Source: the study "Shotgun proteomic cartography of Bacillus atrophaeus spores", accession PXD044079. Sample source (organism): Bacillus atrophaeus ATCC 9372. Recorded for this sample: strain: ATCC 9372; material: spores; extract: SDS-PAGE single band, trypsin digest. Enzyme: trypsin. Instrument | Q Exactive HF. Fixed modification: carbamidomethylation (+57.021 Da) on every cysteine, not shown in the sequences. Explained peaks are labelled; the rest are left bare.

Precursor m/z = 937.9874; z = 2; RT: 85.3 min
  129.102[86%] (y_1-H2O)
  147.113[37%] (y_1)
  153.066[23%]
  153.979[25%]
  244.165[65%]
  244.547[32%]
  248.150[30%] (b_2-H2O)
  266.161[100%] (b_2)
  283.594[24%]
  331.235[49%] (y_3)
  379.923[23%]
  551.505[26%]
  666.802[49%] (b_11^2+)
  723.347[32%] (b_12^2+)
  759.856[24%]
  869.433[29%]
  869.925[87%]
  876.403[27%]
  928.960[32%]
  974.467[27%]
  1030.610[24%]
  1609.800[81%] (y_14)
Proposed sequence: HKTLEECFATDLVLAK
Conf.: strong, 90%
PTMs: only the fixed ones
Elemental formula: C83H135N21O26S
Precursor mass error: -0.3 ppm
Share of listed intensity explained: 50%
Taxon: Bacillus atrophaeus
Measured neutral mass: 1873.960 Da
Residues the ladder does not order: H1-K2, T3-D11, L14-A15